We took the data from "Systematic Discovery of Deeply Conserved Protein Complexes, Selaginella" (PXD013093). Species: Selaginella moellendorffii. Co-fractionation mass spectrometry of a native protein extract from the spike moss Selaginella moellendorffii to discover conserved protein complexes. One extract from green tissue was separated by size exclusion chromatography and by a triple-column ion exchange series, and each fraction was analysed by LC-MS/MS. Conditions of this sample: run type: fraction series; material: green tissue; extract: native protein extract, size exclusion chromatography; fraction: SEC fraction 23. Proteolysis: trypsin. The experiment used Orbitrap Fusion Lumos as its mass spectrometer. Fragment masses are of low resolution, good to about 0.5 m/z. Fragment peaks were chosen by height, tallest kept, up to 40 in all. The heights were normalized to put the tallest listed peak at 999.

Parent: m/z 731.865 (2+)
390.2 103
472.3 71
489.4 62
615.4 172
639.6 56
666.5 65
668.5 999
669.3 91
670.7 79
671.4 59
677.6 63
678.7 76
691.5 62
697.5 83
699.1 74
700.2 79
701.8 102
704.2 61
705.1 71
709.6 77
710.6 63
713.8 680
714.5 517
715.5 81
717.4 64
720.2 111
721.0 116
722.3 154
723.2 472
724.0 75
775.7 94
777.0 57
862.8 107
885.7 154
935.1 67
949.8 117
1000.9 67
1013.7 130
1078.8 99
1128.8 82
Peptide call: NAAGAESSPM(ox)TVIAK
Assignment confidence: highly likely, 90%
Mods: oxidation on M10
Chemical formula: C60H103N17O23S
Calculated mass: 1461.7133 Da
Measured neutral mass: 1461.715 Da
Stretches of unproven order: N1-A2, A3-A5, M10-K15
Peak assignments:
390.2 103 ?
472.3 71 ?
489.4 62 ?
615.4 172 ?
639.6 56 y13 2+
666.5 65 ?
668.5 999 ?
669.3 91 ?
670.7 79 b8-H2O
671.4 59 ?
677.6 63 ?
678.7 76 y6
691.5 62 ?
697.5 83 ?
699.1 74 ?
700.2 79 ?
701.8 102 ?
704.2 61 ?
705.1 71 ?
709.6 77 ?
710.6 63 ?
713.8 680 ?
714.5 517 ?
715.5 81 ?
717.4 64 ?
720.2 111 ?
721.0 116 ?
722.3 154 ?
723.2 472 precursor-H2O 2+
724.0 75 ?
775.7 94 y7
777.0 57 ?
862.8 107 y8
885.7 154 ?
935.1 67 ?
949.8 117 y9
1000.9 67 ?
1013.7 130 ?
1078.8 99 y10
1128.8 82 ?